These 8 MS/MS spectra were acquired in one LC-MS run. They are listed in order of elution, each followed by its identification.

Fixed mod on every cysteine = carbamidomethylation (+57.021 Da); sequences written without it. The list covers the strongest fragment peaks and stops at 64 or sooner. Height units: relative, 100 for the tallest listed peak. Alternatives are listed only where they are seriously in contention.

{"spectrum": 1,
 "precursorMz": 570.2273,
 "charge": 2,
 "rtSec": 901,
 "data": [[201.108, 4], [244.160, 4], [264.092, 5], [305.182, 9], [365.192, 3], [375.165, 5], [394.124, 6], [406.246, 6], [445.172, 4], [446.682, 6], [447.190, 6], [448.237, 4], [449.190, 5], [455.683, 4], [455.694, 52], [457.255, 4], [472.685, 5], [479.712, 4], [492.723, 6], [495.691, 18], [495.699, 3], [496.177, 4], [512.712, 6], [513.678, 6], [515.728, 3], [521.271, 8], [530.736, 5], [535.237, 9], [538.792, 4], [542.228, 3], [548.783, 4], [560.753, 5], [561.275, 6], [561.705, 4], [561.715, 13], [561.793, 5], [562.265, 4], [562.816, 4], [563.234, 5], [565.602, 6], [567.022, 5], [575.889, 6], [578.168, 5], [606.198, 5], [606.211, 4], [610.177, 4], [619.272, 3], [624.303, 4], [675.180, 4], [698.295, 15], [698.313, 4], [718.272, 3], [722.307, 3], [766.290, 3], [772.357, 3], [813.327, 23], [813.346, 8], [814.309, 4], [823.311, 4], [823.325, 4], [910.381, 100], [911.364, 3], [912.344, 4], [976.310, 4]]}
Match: DNPDYDDSAK
Match confidence: high
Fragment matches: [(305.18, "y3"), (394.12, "int. DYD"), (455.69, "y8++"), (512.71, "y9++"), (535.24, "y5"), (561.72, "precursor-NH3++"), (698.30, "y6"), (813.33, "y7"), (910.38, "y8"), (976.31, "b9-NH3")]

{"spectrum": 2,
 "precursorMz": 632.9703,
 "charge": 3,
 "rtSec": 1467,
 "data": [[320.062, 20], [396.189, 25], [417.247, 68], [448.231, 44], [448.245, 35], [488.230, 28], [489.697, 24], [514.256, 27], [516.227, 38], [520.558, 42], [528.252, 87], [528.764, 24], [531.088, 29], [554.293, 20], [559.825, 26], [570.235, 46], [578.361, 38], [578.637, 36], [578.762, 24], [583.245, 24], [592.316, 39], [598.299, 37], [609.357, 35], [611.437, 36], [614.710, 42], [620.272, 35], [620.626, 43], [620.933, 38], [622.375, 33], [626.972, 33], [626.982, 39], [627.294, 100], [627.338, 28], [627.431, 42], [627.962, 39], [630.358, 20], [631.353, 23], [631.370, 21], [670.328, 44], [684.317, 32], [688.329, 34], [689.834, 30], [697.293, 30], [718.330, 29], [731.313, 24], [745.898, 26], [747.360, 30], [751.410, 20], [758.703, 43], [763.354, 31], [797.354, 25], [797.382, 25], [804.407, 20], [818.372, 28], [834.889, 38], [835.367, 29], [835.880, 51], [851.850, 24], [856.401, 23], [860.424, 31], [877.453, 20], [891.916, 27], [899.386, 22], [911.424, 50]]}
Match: CSRPGNGICHQVNLER
Match confidence: high
Fragment matches: [(417.25, "y3"), (448.25, "y7++"), (514.26, "y4-NH3"), (528.25, "y8++"), (570.24, "b10++"), (626.97, "precursor-H2O+++"), (627.29, "precursor-NH3+++"), (630.36, "y5"), (670.33, "y11++"), (689.83, "y12-H2O++"), (747.36, "y13++"), (797.38, "b14++"), (860.42, "y15-NH3++"), (877.45, "y7-H2O")]

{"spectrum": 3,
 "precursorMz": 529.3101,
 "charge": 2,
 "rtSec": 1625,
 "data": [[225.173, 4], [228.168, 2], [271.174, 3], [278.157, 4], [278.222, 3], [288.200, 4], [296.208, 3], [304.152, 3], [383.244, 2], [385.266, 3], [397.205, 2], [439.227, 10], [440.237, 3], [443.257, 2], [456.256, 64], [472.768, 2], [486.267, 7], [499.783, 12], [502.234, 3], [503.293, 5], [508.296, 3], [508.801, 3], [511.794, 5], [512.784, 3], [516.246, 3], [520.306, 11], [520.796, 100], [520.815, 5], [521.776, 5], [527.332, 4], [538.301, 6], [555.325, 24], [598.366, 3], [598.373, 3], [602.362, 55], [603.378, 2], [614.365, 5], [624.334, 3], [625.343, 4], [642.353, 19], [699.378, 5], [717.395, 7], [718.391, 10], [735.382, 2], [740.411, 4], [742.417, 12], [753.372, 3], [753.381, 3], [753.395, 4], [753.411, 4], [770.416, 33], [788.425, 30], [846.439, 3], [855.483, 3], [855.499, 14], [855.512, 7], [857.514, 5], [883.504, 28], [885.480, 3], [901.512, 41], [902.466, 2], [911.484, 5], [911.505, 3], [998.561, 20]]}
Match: RLADVSQLR
Match confidence: high
Fragment matches: [(271.17, "y2-NH3"), (288.20, "y2"), (439.23, "b4-NH3"), (456.26, "b4"), (486.27, "y4-NH3"), (503.29, "y4"), (520.31, "precursor-H2O++"), (520.80, "precursor-NH3++"), (527.33, "a5"), (538.30, "b5-NH3"), (555.33, "b5"), (602.36, "y5"), (614.37, "a6"), (642.35, "b6"), (699.38, "y6-H2O"), (717.40, "y6"), (742.42, "a7"), (753.40, "b7-NH3"), (770.42, "b7"), (788.43, "y7"), (855.50, "a8"), (883.50, "b8"), (901.51, "y8")]

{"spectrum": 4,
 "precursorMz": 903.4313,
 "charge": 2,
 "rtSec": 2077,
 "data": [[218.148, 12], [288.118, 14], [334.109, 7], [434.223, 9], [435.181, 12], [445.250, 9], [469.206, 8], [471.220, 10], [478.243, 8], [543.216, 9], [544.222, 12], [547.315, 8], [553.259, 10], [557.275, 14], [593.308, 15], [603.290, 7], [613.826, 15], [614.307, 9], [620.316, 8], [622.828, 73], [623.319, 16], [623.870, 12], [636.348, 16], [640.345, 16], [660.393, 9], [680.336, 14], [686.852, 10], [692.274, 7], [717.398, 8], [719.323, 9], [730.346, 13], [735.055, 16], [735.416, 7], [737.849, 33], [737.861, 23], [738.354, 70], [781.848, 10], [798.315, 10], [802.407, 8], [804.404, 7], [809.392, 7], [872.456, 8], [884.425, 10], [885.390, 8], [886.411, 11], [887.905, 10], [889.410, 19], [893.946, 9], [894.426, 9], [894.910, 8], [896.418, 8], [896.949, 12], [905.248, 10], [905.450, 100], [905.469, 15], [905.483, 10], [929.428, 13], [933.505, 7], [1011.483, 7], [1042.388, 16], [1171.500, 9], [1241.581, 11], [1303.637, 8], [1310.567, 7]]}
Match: TGEFADQANHVNALYR
Match confidence: fairly high
Fragment matches: [(288.12, "b3"), (435.18, "b4"), (593.31, "y10++"), (636.35, "y5"), (735.42, "y6"), (894.43, "precursor-H2O++"), (894.91, "precursor-NH3++")]

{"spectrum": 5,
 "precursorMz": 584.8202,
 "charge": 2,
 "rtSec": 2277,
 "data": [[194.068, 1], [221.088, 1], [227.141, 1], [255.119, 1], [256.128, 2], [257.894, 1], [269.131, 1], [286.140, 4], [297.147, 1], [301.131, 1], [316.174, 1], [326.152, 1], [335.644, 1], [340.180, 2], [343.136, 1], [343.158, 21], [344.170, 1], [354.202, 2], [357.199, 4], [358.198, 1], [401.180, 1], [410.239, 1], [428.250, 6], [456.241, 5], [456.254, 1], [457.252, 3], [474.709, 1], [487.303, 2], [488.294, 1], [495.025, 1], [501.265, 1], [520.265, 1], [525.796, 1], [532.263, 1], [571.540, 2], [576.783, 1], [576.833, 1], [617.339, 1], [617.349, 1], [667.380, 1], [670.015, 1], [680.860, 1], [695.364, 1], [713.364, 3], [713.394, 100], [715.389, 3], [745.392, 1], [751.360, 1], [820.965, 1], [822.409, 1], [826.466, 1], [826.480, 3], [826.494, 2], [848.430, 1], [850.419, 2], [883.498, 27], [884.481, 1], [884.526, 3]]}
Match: DAVGIPEAQLR
Match confidence: fairly high
Fragment matches: [(286.14, "b3"), (343.16, "b4"), (357.20, "y6++"), (428.25, "a5"), (456.24, "b5"), (487.30, "y4"), (713.39, "y6"), (826.48, "y7"), (883.50, "y8")]

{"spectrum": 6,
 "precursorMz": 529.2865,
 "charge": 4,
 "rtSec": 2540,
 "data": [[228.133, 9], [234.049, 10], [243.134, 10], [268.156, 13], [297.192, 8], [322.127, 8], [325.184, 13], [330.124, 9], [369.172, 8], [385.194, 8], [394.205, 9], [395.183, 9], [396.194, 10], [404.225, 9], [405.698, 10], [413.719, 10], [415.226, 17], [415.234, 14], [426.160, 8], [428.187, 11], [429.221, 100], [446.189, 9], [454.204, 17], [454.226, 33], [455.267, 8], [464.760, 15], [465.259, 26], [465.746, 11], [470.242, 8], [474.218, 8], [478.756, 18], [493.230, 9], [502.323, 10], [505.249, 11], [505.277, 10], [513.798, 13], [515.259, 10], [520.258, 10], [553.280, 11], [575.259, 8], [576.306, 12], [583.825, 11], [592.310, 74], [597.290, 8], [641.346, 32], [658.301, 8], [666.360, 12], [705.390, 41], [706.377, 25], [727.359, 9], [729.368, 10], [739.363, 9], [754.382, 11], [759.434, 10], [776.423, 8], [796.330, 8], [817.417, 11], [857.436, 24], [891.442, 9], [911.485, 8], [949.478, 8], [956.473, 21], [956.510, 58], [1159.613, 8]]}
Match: NLVQHGHAVPLGGELSTWAK
Match confidence: high
Fragment matches: [(228.13, "b2"), (243.13, "int. EL"), (325.18, "int. PLGG"), (385.19, "b7-NH3++"), (404.23, "y3"), (429.22, "b8++"), (454.23, "int. PLGGE"), (455.27, "b4"), (465.75, "y9-H2O++"), (470.24, "b9-NH3++"), (478.76, "b9++"), (505.28, "y4"), (583.83, "b11++"), (592.31, "b5"), (705.39, "y6"), (817.42, "y7-NH3"), (857.44, "b8"), (891.44, "y8"), (956.51, "b9")]

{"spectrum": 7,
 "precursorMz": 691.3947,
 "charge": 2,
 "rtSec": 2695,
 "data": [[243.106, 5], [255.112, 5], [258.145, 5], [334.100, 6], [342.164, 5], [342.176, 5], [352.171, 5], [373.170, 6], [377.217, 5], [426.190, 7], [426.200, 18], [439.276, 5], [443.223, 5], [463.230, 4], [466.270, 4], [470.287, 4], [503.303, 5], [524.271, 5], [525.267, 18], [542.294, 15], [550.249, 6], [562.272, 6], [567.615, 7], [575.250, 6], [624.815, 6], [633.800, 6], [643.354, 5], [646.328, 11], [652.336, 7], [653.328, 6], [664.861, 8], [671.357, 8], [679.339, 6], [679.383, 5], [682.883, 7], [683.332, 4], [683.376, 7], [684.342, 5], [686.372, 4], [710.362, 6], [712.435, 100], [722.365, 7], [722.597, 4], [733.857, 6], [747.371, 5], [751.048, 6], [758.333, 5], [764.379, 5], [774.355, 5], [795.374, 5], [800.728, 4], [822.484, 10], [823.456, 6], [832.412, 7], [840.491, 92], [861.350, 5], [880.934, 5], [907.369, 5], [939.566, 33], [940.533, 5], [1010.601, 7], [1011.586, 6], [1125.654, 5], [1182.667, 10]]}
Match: SLGNAVQPIDVIR
Match confidence: fairly high
Fragment matches: [(258.15, "b3"), (342.18, "int. GNAV"), (426.20, "b5-NH3"), (443.22, "b5"), (470.29, "y8++"), (525.27, "b6-NH3"), (542.29, "b6"), (652.34, "b7-H2O"), (653.33, "b7-NH3"), (682.88, "precursor-NH3++"), (712.44, "y6"), (822.48, "y7-H2O"), (823.46, "y7-NH3"), (840.49, "y7"), (939.57, "y8"), (1010.60, "y9")]

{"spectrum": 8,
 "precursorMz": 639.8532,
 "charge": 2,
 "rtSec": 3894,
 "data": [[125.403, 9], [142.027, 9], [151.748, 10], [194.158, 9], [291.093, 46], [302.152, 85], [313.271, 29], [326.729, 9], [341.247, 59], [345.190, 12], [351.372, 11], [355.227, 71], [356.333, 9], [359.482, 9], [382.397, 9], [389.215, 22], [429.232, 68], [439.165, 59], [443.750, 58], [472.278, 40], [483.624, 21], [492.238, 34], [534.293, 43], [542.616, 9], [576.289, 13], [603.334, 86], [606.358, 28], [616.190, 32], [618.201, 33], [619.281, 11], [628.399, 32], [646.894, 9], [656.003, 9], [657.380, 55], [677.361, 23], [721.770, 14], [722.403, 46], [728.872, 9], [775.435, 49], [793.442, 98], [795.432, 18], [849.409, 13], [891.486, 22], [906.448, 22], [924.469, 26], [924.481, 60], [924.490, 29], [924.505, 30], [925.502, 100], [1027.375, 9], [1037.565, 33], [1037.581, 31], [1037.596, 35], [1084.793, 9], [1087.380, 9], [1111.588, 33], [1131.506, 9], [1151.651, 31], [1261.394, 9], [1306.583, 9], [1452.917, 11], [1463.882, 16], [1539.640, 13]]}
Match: GAIIMAVLSEFK
Match confidence: fairly high
Fragment matches: [(355.23, "b4"), (492.24, "y4-H2O"), (722.40, "y6"), (775.44, "y7-H2O"), (793.44, "y7"), (924.49, "y8"), (1037.57, "y9")]

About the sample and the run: Origin (species): Candidatus Lokiarchaeum ossiferum. The study asks which proteins interact with the archaeal actin homologue (Lokiactin) in the Asgard archaeon Candidatus Lokiarchaeum ossiferum, as part of work on actin-dependent protrusion dynamics and crawling motility. Formaldehyde-crosslinked enrichment cultures were lysed, and Lokiactin complexes were immunoprecipitated with an anti-Lokiactin antibody, with IgG beads as the negative control, in replicate pull-downs. The sample: material: formaldehyde-crosslinked cell lysate; treatment: anti-Lokiactin antibody pull-down; extract: immunoprecipitation, on-bead digest. The proteins had been digested by trypsin. The mass spectrometer was timsTOF HT.